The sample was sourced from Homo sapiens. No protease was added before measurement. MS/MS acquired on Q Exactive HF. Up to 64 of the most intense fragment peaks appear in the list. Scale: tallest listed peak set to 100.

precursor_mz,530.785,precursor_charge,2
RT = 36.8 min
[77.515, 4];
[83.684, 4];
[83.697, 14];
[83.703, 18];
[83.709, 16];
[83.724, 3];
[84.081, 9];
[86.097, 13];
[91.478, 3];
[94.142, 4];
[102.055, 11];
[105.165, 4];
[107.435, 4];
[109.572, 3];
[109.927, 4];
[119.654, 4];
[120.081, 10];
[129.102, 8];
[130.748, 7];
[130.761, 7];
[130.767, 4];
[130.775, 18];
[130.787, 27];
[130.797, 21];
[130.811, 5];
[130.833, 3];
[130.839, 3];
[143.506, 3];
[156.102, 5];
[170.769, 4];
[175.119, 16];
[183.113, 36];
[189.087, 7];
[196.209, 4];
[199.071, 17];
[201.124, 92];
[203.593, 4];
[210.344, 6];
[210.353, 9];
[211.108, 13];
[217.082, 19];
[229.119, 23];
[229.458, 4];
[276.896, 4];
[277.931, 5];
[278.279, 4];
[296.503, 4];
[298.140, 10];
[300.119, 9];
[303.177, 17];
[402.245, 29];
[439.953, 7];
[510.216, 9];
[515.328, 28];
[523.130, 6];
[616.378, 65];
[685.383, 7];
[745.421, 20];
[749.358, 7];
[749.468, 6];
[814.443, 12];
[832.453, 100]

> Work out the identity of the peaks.
832.45  y7
201.12  a2
616.38  y5
402.25  y3
515.33  y4
229.12  b2
745.42  y6
217.08  internal SE
303.18  y2
199.07  internal SE-H2O
175.12  y1
211.11  b2-H2O
86.10  immonium L/I
814.44  y7-H2O
102.06  a1
298.14  b3-H2O
189.09  internal SE-CO

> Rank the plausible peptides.
EVSETLVQR (prob. 0.99)